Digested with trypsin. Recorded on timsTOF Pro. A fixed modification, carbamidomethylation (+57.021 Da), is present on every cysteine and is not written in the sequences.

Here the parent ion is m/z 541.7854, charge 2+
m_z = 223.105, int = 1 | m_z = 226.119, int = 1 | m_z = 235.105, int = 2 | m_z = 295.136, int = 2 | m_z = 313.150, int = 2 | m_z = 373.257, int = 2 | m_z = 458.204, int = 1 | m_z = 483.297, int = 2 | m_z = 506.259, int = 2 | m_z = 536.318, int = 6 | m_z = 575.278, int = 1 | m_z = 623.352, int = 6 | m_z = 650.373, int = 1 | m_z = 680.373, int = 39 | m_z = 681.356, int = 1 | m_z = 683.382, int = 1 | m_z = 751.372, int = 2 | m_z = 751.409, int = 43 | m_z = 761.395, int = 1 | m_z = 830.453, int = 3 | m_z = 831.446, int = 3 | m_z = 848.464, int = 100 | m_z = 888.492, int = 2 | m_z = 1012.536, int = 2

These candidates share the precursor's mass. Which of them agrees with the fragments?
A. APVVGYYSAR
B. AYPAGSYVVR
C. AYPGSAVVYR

Option B. The matched b and y ions number 1 for A, 8 for B and 5 for C.

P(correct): 99%
Labelled peaks: 226.119 [internal-PAG]; 235.105 [b2]; 313.150 [internal-PAGS]; 373.257 [y3]; 506.259 [y9^2]; 536.318 [y4]; 575.278 [internal-PAGSYV]; 623.352 [y5]; 680.373 [y6]; 751.409 [y7]; 830.453 [y8-H2O]; 831.446 [y8-NH3]; 848.464 [y8]